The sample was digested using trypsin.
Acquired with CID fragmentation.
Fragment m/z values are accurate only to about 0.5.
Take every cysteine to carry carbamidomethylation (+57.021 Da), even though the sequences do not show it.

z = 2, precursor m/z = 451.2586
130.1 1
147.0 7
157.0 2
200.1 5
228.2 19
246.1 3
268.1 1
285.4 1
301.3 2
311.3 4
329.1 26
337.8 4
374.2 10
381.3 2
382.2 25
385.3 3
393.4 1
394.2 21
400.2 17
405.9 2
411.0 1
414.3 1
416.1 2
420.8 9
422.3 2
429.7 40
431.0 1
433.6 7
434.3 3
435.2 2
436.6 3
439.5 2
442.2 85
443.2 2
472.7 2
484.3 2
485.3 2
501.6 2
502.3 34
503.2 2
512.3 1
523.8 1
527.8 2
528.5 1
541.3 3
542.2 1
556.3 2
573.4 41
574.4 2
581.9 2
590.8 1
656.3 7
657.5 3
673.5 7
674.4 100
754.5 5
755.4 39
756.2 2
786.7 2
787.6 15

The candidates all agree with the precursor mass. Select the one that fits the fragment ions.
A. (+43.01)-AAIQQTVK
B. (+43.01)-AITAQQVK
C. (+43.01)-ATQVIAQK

B, peptide (+43.01)-AITAQQVK.

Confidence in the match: 0.90
Fragment annotation: [(147.0, "y1+"), (200.1, "a2+"), (228.2, "b2+"), (246.1, "y2+"), (311.3, "b3-H2O+"), (329.1, "b3+"), (337.8, "y6++"), (374.2, "y3+"), (382.2, "b4-H2O+"), (385.3, "y7-H2O++"), (394.2, "y7++"), (400.2, "b4+"), (442.2, "parent-H2O++"), (502.3, "y4+"), (503.2, "y4+ M+1"), (573.4, "y5+"), (574.4, "y5+ M+1"), (674.4, "y6+"), (755.4, "b7+"), (787.6, "y7+")]